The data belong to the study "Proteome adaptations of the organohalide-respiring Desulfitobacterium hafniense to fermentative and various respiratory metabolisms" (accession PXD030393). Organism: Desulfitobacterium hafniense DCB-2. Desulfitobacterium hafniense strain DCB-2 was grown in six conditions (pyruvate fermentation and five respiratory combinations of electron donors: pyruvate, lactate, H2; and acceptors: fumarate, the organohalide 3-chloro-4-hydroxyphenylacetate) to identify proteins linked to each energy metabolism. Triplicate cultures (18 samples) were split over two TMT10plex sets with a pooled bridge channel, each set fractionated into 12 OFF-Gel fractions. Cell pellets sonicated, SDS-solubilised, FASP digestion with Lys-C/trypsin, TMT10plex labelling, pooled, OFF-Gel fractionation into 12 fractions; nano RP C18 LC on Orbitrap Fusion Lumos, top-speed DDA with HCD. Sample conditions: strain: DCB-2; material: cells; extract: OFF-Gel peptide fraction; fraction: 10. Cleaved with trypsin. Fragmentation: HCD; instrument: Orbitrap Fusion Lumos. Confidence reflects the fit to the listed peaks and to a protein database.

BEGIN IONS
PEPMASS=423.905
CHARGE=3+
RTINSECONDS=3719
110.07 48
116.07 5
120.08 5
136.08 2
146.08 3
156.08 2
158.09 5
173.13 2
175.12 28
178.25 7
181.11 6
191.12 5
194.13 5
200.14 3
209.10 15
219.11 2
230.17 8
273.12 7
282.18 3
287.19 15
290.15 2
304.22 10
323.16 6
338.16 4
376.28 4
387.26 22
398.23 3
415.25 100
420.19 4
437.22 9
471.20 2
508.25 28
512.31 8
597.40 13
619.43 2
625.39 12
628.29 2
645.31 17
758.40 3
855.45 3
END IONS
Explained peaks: 175.12 y1, 290.15 y2, 437.22 y3, 219.11 y3++, 508.25 y4, 645.31 y5, 323.16 y5++, 758.40 y6, 855.45 y7, 287.19 b1, 415.25 b2, 512.31 b3, 625.39 b4, 158.09 y1-NH3, 273.12 y2-NH3, 420.19 y3-NH3, 628.29 y5-NH3, 398.23 b2-NH3, 387.26 a2, 597.40 a4, 181.11 HA-CO internal, 209.10 HA internal, 471.20 HAFD internal, 110.07 imm H, 120.08 imm F, 230.17 intact tag
Putative IDs: {"(tmt)-GQPLHAFDR": "99%"}
Modified residues: a TMT 6/10/11-plex tag on the N-terminus
Molecular formula: C54[13C]4H89N16[15N]O15
Monoisotopic mass: 1268.6829 Da
Matched intensity: 87%
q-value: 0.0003
Source protein: Phenylalanine--tRNA ligase beta subunit (pheT, B8G0L9)
Species: Desulfitobacterium hafniense
Residues whose order the peaks leave open: none